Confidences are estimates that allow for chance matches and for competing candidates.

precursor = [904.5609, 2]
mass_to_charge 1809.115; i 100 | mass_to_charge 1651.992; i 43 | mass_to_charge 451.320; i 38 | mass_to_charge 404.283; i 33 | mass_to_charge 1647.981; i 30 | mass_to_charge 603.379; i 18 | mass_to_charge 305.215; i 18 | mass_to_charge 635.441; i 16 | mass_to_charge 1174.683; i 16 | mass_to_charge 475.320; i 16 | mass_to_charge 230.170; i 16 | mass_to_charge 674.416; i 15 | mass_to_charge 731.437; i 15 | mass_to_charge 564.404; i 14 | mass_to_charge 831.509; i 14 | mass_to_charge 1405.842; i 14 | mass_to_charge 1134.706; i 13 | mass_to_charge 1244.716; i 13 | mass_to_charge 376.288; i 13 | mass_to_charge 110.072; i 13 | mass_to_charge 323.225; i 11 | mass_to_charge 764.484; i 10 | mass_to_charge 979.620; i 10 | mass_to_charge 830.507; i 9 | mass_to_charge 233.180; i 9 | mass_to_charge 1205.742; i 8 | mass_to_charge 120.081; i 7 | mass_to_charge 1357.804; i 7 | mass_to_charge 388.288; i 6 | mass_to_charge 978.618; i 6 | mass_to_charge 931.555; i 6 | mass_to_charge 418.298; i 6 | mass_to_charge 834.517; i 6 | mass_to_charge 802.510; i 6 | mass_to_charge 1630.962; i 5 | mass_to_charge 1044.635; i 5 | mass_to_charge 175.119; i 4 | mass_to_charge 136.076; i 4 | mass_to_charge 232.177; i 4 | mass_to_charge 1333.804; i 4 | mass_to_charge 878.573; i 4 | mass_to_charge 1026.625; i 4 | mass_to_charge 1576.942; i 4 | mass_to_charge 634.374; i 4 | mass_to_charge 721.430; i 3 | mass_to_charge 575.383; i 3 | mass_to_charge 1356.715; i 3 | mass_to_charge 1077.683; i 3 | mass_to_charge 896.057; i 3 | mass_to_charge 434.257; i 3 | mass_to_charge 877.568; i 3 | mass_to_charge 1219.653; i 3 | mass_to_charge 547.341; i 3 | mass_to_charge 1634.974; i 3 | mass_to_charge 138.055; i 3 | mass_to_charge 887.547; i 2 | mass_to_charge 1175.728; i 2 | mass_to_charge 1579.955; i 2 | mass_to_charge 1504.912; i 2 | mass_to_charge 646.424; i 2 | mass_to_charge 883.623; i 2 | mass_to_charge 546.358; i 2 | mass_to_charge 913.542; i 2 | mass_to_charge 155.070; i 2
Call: (tmtpro)-VAQAGVTLEALK(tmtpro) (0.99)
Calculated monoisotopic mass: 1807.1064 Da
Precursor error: +0.5 ppm
Backbone bonds with an ion: 11 of 11
Species: Python bivittatus
Assigned peaks:
305.215 → whole tag
376.288 → a1
404.283 → b1
451.320 → y1
475.320 → b2
564.404 → y2
575.383 → a3
603.379 → b3
635.441 → y3
646.424 → a4
674.416 → b4
731.437 → b5
764.484 → y4
802.510 → a6
830.507 → b6
877.568 → y5
913.542 → b7-H2O
931.555 → b7
978.618 → y6
1026.625 → b8-H2O
1044.635 → b8
1077.683 → y7
1134.706 → y8
1205.742 → y9
1244.716 → b10
1333.804 → y10
1357.804 → b11

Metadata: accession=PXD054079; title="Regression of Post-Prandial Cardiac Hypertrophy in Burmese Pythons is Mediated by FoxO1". Biological source: Python bivittatus. Experimental condition: material: heart ventricle tissue; mixed: pooled feeding timepoints (TMT multiplex). The peptides come from proteins digested with trypsin. Spectra from Q Exactive HF-X. Note that fragments of known charge are reported as if singly charged.